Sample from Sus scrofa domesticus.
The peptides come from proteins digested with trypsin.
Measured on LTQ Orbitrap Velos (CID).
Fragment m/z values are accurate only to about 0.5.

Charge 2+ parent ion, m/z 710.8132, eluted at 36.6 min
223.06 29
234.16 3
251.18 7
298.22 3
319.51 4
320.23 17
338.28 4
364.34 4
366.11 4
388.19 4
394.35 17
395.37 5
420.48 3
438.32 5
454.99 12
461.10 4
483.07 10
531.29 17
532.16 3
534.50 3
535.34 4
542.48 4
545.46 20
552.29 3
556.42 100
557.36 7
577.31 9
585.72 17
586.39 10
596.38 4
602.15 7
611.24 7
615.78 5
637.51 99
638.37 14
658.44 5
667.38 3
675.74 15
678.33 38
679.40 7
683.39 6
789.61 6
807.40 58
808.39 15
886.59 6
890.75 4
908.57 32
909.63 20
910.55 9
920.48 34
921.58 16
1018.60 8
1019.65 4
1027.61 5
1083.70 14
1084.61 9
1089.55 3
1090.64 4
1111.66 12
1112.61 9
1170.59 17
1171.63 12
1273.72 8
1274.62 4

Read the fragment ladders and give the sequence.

Since the precursor at m/z 710.8132 has charge 2+, its neutral mass is 1419.612 Da.

y series read C-terminus first; origin at water plus a proton (19.018):
y2 234.16: +215.14 = a gap that may be K/Q + S, or N + T (this step gives no order)
y3 394.35: +160.19 = C(+57.02)
y4 531.29: +136.94 = H
y5 678.33: +147.04 = F
y6 807.40: +129.07 = E
y7 920.48: +113.08 = L/I
y8 1083.70: +163.22 = Y
y9 1170.59: +86.89 = S
Subtract the last y ion from the whole peptide (MH+): 250.03 = a gap that may be H + L/I, or S + Y (this step gives no order)

b series read N-terminus first; origin at a proton (1.007):
b2 251.18: +250.17 = a gap that may be H + L/I, or S + Y (this step gives no order)
b3 338.28: +87.10 = S
b(n) 1027.61: +689.33 = residues not identified by this step
Step from the last b ion to MH+ less water: 375.00 = residues not identified by this step

Partial sequence: <250.17>SYLEFHC(cam)<215.14>. Mass does not tell L from I, so L stands for either.

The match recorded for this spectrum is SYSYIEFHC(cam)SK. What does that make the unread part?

SY weighs 250.095, for the gap of 250.17.
SK weighs 215.127, for the gap of 215.14.
Whole peptide: calculated 1419.613 Da, measured 1419.612.

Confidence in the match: very strong, 99%
Fragment assignments:
807.40	y6
678.33	y5
920.48	y7
223.06	a2
531.29	y4
394.35	y3
320.23	b3-H2O
1170.59	y9
585.72	y9 2+
921.58	y7 iso1
808.39	y6 iso1
1083.70	y8
1171.63	y9 iso1
1084.61	y8 iso1
251.18	b2
679.40	y5 iso1
395.37	y3 iso1
1027.61	b8
338.28	b3
542.48	y8 2+
596.38	b5-H2O
532.16	y4 iso1
667.38	y10 2+
234.16	y2